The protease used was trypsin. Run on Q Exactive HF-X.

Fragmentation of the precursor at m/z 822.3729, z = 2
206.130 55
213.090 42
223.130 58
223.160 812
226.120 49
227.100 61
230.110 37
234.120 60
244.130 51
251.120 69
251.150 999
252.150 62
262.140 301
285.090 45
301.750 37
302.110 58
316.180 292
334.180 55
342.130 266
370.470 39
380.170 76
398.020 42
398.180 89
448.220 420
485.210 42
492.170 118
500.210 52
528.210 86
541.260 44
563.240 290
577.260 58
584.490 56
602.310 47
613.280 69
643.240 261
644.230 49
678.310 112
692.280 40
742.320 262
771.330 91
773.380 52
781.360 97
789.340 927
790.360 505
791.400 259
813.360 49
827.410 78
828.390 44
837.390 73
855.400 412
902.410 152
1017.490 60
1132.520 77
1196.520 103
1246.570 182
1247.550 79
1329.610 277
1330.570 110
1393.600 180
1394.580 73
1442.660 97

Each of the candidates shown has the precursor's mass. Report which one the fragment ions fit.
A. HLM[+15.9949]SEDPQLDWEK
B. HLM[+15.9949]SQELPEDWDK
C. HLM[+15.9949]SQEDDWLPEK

B fits best. Number of matched b and y ions: 6 for A, 16 for B and 8 for C.

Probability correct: 0.99
Assignments: 262.140 is y2 +DK, 448.220 is y3 +W, 563.240 is y4 +D, 692.280 is y5 +E, 789.340 is y6 +P, 902.410 is y7 +L, 1246.570 is y10 +SQE, 1393.600 is y11 +M[+15.9949], 251.150 is b2 +HL, 398.180 is b3 +M[+15.9949], 485.210 is b4 +S, 613.280 is b5 +Q, 742.320 is b6 +E, 855.400 is b7 +L, 541.260 is b9²⁺ +PE, 1196.520 is b10 +D, 244.130 is y2-H2O, 771.330 is y6-H2O, 380.170 is b3-H2O, 791.400 is b7-CH4SO, 837.390 is b7-H2O, 1132.520 is b10-CH4SO, 827.410 is a7, 813.360 is parent-H2O²⁺, 227.100 is internal PE, 342.130 is internal PED, 528.210 is internal PEDW